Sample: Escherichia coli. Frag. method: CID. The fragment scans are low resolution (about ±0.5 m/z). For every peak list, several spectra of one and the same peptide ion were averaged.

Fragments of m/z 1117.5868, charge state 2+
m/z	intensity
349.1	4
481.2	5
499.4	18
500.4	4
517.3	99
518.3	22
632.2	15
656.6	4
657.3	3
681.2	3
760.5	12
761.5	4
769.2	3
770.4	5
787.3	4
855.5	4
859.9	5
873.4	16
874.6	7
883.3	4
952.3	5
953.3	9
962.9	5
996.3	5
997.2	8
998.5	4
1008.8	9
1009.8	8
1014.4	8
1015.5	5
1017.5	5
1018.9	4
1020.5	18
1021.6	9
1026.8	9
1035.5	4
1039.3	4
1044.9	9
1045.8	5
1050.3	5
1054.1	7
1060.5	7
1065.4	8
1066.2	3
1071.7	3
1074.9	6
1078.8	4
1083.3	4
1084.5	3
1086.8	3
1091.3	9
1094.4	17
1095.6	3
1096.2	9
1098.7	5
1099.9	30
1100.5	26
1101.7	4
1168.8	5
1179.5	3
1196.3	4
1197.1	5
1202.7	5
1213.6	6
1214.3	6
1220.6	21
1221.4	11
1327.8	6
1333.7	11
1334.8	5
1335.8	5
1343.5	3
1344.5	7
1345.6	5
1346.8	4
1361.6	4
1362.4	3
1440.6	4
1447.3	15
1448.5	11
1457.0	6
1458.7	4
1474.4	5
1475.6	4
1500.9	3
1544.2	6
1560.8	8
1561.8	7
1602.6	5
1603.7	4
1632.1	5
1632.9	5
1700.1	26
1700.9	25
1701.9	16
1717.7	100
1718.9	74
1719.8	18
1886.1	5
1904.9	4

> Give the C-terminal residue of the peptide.
K (lysine).

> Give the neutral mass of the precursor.
Multiplying (m/z − 1.00728) by 2 gives a neutral mass of 2233.159 Da.

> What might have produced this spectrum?
NSQGESALNLSLFLKDPATTK (prob. 99%)

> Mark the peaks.
1717.7 (b16); 517.3 (y5); 1718.9 (y16); 518.3 (y5+i); 1220.6 (y11); 1719.8 (y16+i); 1020.5 (y9); 873.4 (y8); 632.2 (y6); 760.5 (y7); 1221.4 (y11+i); 1333.7 (y12); 1021.6 (y9+i); 953.3 (y18²⁺); 1560.8 (y14); 1014.4 (b10); 1344.5 (b13-NH3); 1060.5 (y20²⁺); 1561.8 (y14+i); 874.6 (y8+i); 1334.8 (y12+i); 1202.7 (y11-H2O); 1345.6 (b13-NH3+i); 770.4 (b8-NH3); 1015.5 (b10+i); 787.3 (b8); 349.1 (y3); 761.5 (y7+i); 1361.6 (b13); 1904.9 (y18); 883.3 (b9-H2O); 855.5 (y8-H2O); 1343.5 (b13-H2O); 657.3 (b7-NH3); 1362.4 (b13+i); 769.2 (b8-H2O)